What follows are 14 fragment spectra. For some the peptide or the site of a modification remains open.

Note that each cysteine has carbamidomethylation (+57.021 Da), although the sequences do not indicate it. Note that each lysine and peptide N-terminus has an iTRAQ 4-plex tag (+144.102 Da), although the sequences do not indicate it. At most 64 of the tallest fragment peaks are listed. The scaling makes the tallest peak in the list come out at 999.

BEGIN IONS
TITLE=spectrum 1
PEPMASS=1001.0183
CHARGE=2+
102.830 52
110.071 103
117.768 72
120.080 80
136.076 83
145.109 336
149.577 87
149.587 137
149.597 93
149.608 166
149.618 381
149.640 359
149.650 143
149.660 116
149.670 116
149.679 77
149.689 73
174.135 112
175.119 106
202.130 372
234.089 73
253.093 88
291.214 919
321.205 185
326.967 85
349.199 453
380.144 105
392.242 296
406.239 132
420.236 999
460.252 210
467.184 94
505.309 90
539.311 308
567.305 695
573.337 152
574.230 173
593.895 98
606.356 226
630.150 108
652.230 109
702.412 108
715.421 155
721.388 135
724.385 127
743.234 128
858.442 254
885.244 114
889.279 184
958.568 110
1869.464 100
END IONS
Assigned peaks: -
Potential peptides: not identified

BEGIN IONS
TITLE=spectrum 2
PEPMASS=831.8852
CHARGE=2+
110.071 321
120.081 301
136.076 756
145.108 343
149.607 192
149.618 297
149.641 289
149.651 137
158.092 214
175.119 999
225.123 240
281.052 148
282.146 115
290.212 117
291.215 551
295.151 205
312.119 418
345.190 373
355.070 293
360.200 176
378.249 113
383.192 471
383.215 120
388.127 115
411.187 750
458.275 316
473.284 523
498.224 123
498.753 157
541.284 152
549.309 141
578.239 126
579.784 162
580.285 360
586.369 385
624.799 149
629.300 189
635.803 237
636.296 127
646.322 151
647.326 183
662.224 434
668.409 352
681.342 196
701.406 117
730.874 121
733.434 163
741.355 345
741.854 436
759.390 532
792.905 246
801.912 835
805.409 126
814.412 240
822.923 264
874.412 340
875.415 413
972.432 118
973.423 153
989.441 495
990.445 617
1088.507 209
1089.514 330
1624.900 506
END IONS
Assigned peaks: -
Potential peptides: none found

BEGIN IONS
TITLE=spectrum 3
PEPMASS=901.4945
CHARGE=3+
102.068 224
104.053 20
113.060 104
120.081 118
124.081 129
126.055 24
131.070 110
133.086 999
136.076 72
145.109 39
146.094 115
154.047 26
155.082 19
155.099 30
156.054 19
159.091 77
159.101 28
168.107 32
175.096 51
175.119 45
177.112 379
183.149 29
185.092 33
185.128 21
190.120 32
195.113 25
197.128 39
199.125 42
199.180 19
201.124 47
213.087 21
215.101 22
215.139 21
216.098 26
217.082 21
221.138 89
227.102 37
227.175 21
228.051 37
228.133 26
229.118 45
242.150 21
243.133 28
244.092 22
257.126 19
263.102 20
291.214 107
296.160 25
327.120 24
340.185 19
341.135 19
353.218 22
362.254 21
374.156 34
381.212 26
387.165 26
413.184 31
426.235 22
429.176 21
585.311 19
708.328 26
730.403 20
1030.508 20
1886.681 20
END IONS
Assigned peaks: -
Potential peptides: unknown

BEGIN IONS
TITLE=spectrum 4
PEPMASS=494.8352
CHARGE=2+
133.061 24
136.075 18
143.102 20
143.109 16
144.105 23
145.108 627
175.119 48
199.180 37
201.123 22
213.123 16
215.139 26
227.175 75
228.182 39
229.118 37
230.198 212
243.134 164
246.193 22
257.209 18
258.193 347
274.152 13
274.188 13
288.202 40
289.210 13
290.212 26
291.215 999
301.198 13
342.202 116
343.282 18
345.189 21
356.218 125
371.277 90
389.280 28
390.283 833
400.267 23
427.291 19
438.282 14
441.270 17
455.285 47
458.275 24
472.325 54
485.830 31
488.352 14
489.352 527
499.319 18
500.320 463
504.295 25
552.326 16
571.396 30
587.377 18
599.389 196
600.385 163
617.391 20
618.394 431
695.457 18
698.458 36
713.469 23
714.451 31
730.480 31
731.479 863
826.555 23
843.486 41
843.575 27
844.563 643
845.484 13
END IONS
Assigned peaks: -
Potential peptides: none found

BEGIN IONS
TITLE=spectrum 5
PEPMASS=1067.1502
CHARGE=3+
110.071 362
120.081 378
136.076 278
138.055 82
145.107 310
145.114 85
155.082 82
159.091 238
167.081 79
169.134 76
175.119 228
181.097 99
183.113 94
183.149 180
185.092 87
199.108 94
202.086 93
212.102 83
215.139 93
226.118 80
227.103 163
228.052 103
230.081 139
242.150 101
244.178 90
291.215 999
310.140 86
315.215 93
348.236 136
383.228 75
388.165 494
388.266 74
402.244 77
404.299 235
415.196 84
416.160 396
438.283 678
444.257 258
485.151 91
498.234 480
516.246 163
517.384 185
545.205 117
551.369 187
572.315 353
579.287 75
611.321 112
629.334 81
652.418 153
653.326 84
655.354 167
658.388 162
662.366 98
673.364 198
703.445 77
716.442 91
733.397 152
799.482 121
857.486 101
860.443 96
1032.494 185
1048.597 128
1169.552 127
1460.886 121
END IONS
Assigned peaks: -
Potential peptides: unknown

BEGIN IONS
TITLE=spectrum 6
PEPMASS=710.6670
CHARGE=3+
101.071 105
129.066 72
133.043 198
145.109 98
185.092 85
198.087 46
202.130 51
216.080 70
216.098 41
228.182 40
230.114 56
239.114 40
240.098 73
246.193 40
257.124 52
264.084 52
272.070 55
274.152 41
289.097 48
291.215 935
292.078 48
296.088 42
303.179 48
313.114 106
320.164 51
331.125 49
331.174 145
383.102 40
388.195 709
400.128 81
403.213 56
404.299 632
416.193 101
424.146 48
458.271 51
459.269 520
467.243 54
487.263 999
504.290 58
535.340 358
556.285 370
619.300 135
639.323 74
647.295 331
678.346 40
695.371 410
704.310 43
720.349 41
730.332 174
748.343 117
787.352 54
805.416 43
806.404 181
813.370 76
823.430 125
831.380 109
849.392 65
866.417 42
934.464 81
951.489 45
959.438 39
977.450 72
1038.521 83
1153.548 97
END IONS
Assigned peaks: -
Potential peptides: unknown

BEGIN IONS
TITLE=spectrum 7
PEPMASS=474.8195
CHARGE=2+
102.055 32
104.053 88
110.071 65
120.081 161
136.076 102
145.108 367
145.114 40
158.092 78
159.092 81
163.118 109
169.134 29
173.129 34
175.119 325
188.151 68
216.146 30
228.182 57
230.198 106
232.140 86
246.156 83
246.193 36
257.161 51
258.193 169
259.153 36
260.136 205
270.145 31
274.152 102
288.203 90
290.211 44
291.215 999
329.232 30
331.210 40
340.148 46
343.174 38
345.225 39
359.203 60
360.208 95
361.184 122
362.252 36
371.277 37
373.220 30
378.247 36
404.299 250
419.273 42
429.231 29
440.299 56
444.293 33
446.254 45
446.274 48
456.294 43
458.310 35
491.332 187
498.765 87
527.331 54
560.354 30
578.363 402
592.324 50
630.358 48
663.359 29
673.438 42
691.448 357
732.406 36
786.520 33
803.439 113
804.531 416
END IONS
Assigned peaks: -
Potential peptides: not identified

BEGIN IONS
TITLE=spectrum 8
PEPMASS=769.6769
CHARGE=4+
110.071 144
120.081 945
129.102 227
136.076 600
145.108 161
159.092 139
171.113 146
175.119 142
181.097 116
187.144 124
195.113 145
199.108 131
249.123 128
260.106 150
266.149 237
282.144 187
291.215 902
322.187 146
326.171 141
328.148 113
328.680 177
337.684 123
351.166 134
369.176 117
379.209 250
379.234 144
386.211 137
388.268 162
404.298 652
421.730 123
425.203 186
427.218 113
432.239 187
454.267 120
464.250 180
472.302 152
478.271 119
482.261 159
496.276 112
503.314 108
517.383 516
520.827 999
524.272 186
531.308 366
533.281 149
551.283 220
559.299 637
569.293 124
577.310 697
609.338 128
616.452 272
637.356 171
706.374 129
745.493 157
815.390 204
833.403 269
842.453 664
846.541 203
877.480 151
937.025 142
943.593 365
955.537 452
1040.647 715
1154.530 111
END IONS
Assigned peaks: -
Potential peptides: unassigned

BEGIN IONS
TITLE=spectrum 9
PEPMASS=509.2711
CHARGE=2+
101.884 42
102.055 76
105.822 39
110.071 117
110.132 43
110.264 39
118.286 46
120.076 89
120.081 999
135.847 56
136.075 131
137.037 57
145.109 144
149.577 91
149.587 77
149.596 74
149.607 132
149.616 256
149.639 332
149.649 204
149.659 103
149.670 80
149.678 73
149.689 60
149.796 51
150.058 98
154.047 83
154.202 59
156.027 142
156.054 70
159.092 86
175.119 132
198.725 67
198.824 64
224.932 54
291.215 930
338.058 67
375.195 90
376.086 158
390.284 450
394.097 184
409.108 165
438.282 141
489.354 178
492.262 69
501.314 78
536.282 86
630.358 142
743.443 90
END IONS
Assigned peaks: -
Potential peptides: no reliable match

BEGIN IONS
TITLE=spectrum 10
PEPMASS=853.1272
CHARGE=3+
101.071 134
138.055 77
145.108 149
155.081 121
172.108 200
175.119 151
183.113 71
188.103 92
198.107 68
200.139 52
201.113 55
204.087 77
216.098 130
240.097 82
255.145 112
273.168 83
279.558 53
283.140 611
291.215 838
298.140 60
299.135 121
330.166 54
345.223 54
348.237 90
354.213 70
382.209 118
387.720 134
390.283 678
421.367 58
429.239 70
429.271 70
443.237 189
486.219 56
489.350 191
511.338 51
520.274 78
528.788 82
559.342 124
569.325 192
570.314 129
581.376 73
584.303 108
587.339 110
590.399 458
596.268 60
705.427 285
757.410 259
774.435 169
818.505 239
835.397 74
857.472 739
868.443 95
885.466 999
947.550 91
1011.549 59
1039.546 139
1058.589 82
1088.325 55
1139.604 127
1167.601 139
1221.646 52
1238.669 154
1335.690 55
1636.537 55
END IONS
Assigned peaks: -
Potential peptides: unidentified

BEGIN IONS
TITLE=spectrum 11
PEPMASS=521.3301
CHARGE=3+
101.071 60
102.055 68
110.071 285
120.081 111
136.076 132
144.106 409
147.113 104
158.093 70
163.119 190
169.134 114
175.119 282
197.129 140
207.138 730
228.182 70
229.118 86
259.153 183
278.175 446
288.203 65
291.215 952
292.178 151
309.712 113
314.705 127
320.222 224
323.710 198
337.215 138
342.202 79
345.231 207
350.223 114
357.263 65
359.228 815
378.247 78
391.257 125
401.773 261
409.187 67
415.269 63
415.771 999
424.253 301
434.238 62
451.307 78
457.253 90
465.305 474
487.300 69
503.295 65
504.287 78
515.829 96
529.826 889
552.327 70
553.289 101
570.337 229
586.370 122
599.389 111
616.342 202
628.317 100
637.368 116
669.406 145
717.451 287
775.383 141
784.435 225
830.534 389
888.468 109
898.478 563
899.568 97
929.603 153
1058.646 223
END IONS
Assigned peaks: -
Potential peptides: not identified

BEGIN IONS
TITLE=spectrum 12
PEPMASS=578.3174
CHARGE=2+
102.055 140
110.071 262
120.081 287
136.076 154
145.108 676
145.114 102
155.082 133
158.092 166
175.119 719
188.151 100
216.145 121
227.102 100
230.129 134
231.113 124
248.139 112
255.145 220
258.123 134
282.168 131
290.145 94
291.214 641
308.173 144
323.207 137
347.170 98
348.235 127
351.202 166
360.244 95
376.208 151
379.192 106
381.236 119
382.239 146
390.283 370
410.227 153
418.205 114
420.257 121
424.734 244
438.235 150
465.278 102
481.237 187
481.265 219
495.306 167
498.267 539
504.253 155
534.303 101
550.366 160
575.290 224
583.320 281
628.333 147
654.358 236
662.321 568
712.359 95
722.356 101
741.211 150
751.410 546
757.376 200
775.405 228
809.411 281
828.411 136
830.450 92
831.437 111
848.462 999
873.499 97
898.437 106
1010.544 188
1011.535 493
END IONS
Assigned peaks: 102.055 Imm-E, 136.076 Imm-Y, 145.108 whole tag, 158.092 y1-NH3, 175.119 y1, 308.173 b1, 351.202 int PPGV, 376.208 y7^2+, 424.734 y8^2+, 481.237 y4-NH3, 498.267 y4, 654.358 y6, 751.410 y7, 830.450 y8-H2O, 831.437 y8-NH3, 848.462 y8
Potential peptides:
#1 YPPGVPPER: 75%

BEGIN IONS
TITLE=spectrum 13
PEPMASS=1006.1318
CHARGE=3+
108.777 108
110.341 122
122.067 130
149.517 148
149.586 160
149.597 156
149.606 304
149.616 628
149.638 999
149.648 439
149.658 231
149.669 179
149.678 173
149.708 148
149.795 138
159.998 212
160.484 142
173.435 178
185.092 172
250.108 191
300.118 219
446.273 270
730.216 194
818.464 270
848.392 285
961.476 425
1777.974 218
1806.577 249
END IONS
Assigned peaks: -
Potential peptides: not identified

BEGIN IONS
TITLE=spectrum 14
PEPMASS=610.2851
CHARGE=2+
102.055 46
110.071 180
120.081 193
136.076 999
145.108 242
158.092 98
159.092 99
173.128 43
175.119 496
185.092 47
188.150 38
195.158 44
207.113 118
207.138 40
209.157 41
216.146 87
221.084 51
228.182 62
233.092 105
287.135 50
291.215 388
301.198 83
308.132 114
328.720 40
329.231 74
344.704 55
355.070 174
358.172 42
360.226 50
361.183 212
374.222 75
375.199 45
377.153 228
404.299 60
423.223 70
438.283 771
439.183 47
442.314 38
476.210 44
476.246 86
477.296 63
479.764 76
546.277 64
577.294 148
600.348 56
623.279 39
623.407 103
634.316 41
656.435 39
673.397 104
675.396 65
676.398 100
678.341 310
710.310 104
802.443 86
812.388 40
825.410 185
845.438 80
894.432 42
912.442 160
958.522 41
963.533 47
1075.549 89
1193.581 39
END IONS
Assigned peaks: -
Potential peptides: unassigned

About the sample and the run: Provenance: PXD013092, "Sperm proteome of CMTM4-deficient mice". Material from Mus musculus was analysed. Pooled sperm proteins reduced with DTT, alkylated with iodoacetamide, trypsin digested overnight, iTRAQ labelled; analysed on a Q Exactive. Conditions of this sample: material: sperm; itraq mix: Cmtm4 knockout and wild type. The proteins were cleaved with trypsin. Instrument: Q Exactive.